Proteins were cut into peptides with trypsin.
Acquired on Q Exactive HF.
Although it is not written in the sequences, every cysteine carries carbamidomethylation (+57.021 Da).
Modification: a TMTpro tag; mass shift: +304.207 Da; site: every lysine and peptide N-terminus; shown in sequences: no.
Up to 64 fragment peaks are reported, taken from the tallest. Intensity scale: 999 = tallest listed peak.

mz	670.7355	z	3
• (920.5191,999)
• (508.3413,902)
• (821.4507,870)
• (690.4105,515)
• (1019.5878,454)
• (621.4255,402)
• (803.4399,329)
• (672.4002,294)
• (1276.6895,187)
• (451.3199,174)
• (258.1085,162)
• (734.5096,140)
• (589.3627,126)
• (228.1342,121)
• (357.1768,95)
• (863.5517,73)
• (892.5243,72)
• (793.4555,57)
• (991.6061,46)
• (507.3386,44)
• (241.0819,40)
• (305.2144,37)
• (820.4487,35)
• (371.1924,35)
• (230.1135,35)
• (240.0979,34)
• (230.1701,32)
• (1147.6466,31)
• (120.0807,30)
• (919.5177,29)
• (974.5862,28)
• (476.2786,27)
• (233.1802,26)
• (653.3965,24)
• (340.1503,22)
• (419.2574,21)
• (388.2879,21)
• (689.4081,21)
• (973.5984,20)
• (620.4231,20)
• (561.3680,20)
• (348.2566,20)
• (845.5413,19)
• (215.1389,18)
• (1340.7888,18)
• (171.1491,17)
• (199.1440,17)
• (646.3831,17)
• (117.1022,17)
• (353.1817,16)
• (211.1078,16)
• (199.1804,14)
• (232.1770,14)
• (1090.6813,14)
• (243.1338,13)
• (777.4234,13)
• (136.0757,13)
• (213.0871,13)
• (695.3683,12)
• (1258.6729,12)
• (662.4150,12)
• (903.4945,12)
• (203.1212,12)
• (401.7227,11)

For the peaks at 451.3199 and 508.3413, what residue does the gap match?
A gap of 57.0214 fits glycine (G), residue mass 57.0215.

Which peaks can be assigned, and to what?
y1 +K = 451.3199 | y2 +G = 508.3413 | y3 +L = 621.4255 | y4 +L = 734.5096 | y5 +E = 863.5517 | y6 +Q = 991.6061 | y7 +V = 1090.6813 | b1 +N = 419.2574 | b2 +G = 476.2786 | b3 +L = 589.3627 | b4 +T = 690.4105 | b5 +M = 821.4507 | b6 +V = 920.5191 | b7 +V = 1019.5878 | b8 +Q = 1147.6466 | b9 +E = 1276.6895 | y5-H2O = 845.5413 | y6-H2O = 973.5984 | y6-NH3 = 974.5862 | b4-H2O = 672.4002 | b5-H2O = 803.4399 | b6-NH3 = 903.4945 | b9-H2O = 1258.6729 | a3 = 561.3680 | a4 = 662.4150 | a5 = 793.4555 | a6 = 892.5243 | VV-CO internal = 171.1491 | VV internal = 199.1440 | LT internal = 215.1389 | VQ internal = 228.1342 | QE-CO internal = 230.1135 | QE-H2O internal = 240.0979 | EL internal = 243.1338 | QE internal = 258.1085 | QEL-H2O internal = 353.1817 | VQE internal = 357.1768 | QEL internal = 371.1924 | tag ion = 305.2144

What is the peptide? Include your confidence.
#1 NGLTMVVQELLGK: 99%

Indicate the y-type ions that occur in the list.
y1, y2, y3, y4, y5, y6 and y7.

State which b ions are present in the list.
b1, b2, b3, b4, b5, b6, b7, b8 and b9.

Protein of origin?
Ankyrin repeat domain 28 (Ankrd28, A0A8I6APS9), residues 961 to 973 (not unique: other genes encoding it, 1).